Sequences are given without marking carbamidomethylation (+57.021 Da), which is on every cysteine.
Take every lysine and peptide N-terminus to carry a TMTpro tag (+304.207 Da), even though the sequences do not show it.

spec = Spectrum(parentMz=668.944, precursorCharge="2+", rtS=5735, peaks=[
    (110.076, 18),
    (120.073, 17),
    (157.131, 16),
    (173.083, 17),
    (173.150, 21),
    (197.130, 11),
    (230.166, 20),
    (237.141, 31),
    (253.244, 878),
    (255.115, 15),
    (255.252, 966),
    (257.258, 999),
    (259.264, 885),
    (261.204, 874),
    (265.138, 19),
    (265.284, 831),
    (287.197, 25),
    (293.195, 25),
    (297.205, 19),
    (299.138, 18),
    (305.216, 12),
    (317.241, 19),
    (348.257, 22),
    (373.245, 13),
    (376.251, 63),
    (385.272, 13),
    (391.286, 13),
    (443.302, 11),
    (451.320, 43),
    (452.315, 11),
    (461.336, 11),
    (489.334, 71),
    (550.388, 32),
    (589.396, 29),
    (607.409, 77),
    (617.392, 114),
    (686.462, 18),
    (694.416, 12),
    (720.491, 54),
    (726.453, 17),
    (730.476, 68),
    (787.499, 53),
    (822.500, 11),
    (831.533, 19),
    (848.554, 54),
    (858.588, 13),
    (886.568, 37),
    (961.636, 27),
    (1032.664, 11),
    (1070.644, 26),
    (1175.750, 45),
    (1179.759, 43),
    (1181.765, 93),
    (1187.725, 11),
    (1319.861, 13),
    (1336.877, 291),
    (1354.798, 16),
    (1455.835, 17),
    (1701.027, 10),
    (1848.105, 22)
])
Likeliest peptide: AIQIGVK, 90%
Modified residues: only the fixed ones | Formula: C49[13C]14H111N11[15N]4O15 | Calculated monoisotopic mass: 1335.8735 Da | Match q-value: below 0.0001 | Measured neutral mass: 1335.873 Da | Order taken from the database: none
Labelled peaks:
m/z 451.320: y1
m/z 550.388: y2
m/z 607.409: y3
m/z 720.491: y4
m/z 848.554: y5
m/z 961.636: y6
m/z 376.251: b1
m/z 489.334: b2
m/z 617.392: b3
m/z 730.476: b4
m/z 787.499: b5
m/z 886.568: b6
m/z 831.533: y5-NH3
m/z 348.257: a1
m/z 461.336: a2
m/z 589.396: a3
m/z 1336.877: prec
m/z 305.216: cleaved tag

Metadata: The biological source of the sample is Cricetulus griseus. Sample conditions: run type: fraction series; strain: CHO-K1 GS; material: cells; extract: tryptic peptides, high pH reversed-phase fraction; fraction: fraction 4. Protein cleavage by trypsin. Analysis was carried out on timsTOF Pro.